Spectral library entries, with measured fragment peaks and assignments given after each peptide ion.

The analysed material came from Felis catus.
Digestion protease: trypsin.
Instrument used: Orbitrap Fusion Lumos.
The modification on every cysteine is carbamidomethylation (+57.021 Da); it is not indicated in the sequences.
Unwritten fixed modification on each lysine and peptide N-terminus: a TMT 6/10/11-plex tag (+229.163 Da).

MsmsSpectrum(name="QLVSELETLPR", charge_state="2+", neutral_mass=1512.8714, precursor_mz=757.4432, mz=[110.0708,136.0751,173.1483,175.1183,185.0910,211.1432,230.1690,248.1798,255.1438,301.2422,329.2371,333.2142,358.2273,361.2100,376.2740,418.2285,427.7419,471.3106,486.3010,499.3417,513.3276,537.3029,539.3363,543.3309,560.3576,565.2977,570.3786,610.3730,616.3105,642.3989,666.3448,694.3403,728.4281,738.3602,745.4069,748.9362,761.4007,770.4927,771.4398,786.4493,820.5085,854.4790,864.4255,872.4854,904.4742,938.5231,944.5035,975.5150,1028.5798,1043.5734,1073.5754,1080.4530,1081.4507,1106.5497,1111.6084,1129.6163,1138.5723,1153.6384,1156.6503,1284.6953,1355.7314,1356.7273,1358.7401,1359.7344], intensity=[0.082,0.108,0.082,0.111,0.083,0.084,1.000,0.102,0.150,0.111,0.158,0.092,0.222,0.084,0.605,0.105,0.082,0.156,0.088,0.079,0.080,0.155,0.109,0.140,0.346,0.097,0.126,0.195,0.083,0.144,0.141,0.345,0.091,0.243,0.526,0.124,0.095,0.481,0.176,0.177,0.456,0.113,0.163,0.199,0.091,0.121,0.104,0.160,0.091,0.180,0.091,0.080,0.117,0.088,0.091,0.126,0.104,0.109,0.170,0.100,0.150,0.280,0.290,0.411], label=["","","","y1","","","tag ion","","y2-17","","","","b1","","","","","b2","y4","","","","","","","","b3","","","","","","y6","","","","","","","b5","","","","","","","y8","","b7","y9","","","","","b8-18","b8","","","y10","","","","",""])
Confidence: near certain

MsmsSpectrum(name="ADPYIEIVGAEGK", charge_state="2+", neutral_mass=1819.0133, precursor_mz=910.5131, mz=[110.0707,136.0751,175.1180,186.0863,199.1071,227.1020,230.1694,248.1805,261.1227,272.1716,273.2112,298.1387,301.2064,303.1770,344.2485,376.2747,409.2437,413.1663,416.2332,433.2962,466.7673,503.2489,513.2838,514.7925,543.3014,562.3383,616.3338,633.3741,645.3448,645.8498,648.3522,654.3619,654.8635,675.3011,676.3487,690.3962,692.3713,695.3798,709.3759,709.8771,761.4371,765.9190,766.4179,789.4570,801.3929,812.3627,815.9563,817.4796,878.4625,882.5010,892.4775,901.5110,902.5491,918.4740,931.5205,1031.5785,1130.6255,1144.6746,1187.6462,1258.6866,1298.6929,1404.7878,1662.8892,1665.8757], intensity=[0.061,0.034,0.049,0.032,0.035,0.046,0.397,0.034,0.058,0.051,0.085,0.049,0.111,0.059,0.071,0.069,0.119,0.064,1.000,0.184,0.051,0.061,0.036,0.038,0.088,0.114,0.053,0.077,0.036,0.055,0.040,0.052,0.052,0.040,0.138,0.287,0.062,0.081,0.154,0.227,0.061,0.039,0.060,0.191,0.108,0.053,0.039,0.049,0.051,0.034,0.042,0.039,0.119,0.218,0.069,0.238,0.095,0.075,0.042,0.042,0.032,0.423,0.049,0.034], label=["","Imm-Y","","","","","tag ion","","int(PY)","","a1","","b1","","","y1","","","b2","y2","","int(PYIE)","b3","","","y3","int(PYIEI)","y4","","","a4","","","","b4","y5","","","","","","","","","","","","","","","","precursor-18(2+)","y7","b6","","","b8","y9","b9","b10","","y11","",""])
Confidence: near certain

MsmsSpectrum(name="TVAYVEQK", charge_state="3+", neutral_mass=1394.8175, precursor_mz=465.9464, mz=[102.0543,110.0705,120.0799,136.0748,175.1178,176.1584,178.2386,184.1109,201.1222,212.1019,227.1009,229.1171,230.1692,240.0968,243.6641,248.1796,298.0959,299.6723,303.2217,304.2166,331.2167,358.2644,375.2722,376.2746,385.7109,386.2595,388.2534,402.2907,416.2490,417.2075,430.2853,454.2406,459.3121,461.2566,473.3273,486.3225,487.3071,500.3203,501.3222,504.3329,515.3167,578.3318,579.3378,598.3387,615.3644,616.3513,631.3594,632.3636,633.3732,636.3906,663.3859,664.3853,665.3207,702.3975,704.4044,708.3754,732.4420,735.4590,736.3573,741.4150,763.4536,770.4174,833.4100,892.4963], intensity=[0.091,0.104,0.037,0.341,0.039,0.023,0.036,0.030,0.034,0.025,0.028,0.035,0.294,0.043,0.059,0.050,0.029,0.082,0.031,0.028,0.112,0.023,0.028,0.577,0.027,0.036,0.035,0.040,0.140,0.069,0.249,0.026,0.037,0.027,0.253,0.037,0.233,0.030,1.000,0.372,0.119,0.023,0.030,0.043,0.159,0.030,0.043,0.044,0.387,0.179,0.034,0.887,0.072,0.033,0.023,0.033,0.035,0.027,0.105,0.025,0.154,0.045,0.126,0.039], label=["Imm-E","","","Imm-Y","","","","","int(VE-28)","","","int(VE)","tag ion","","","","","","a1","","b1","y1-18","","y1","","","","a2","","","b2","","","","a3","y2-18","y2-17","","b3","y2","","","","","y3-18","y3-17","","","y3","a4","","b4","","","","","y4","a5","","","b5","","","b6"])
Confidence: near certain